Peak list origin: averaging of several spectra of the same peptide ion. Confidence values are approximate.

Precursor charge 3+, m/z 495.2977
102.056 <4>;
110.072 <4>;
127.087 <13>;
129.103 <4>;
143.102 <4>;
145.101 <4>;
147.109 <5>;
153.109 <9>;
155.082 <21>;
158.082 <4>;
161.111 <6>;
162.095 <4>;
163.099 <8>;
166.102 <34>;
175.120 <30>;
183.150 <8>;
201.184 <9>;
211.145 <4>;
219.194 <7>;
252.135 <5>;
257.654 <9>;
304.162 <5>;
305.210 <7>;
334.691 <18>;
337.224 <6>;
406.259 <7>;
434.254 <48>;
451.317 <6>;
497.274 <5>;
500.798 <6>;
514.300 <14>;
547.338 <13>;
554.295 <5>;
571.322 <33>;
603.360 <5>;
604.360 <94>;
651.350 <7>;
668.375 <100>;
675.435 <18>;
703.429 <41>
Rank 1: (itraq8)-EIGVIPGPLER
Confidence: 0.99
Elemental formula: C60[13C]7H114N17[15N]O19
Calculated mass: 1482.8713 Da
Intensity explained: 80%
Bonds covered: 9 of 10
Species: Escherichia coli
Peak assignments:
imm E	102.06
internal PG-CO	127.09
internal PG	155.08
y1	175.12
internal IP-CO	183.15
internal IP	211.15
internal PGP	252.14
y4^2+	257.65
y2	304.16
intact tag	305.21
y6^2+	334.69
a1	406.26
b1	434.25
y4-NH3	497.27
y4	514.30
b2	547.34
y5-NH3	554.30
y5	571.32
b3	604.36
y6-NH3	651.35
y6	668.38
a4	675.44
b4	703.43

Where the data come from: Taxon: Escherichia coli. Acquired with HCD fragmentation.